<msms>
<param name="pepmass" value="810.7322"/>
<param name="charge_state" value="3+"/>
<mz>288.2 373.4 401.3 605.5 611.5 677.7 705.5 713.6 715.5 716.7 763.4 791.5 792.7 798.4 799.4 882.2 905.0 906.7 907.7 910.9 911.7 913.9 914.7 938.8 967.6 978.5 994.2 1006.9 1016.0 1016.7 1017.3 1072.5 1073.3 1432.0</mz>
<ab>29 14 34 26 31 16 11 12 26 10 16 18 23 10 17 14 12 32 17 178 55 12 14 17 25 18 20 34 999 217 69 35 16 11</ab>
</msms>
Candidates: {"TGEIPIPYKPDVDVDSVEWDR": "90%"}
Mods: none | Calculated mass: 2429.1751 Da | Error: -0.1 ppm | Cleavages seen: 6 of 20 | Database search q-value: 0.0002 | Precursor neutral mass: 2429.175 Da | Residues the ladder does not order: T1-E3, P5-I6, P7-V14, S16-V17, E18-R21
Annotation:
y(4) 605.5
y(6) 791.5
y(7) 906.7
y(15)++ 910.9
y(18)++ 1072.5
y(18)+++ 715.5
b(3) 288.2
b(4) 401.3
b(6) 611.5
y(7) isotope 907.7

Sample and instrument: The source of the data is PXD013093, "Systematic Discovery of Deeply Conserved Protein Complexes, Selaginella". The sample material stems from Selaginella moellendorffii. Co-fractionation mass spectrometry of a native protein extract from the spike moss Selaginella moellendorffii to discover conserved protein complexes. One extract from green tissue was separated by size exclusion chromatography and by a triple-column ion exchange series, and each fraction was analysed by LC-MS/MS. Conditions of this sample: run type: fraction series; material: green tissue; extract: native protein extract, size exclusion chromatography; fraction: SEC fraction 06. The digest was prepared with trypsin. Tandem mass spectra were obtained on Orbitrap Fusion Lumos. The fragment scans are low resolution (about ±0.5 m/z).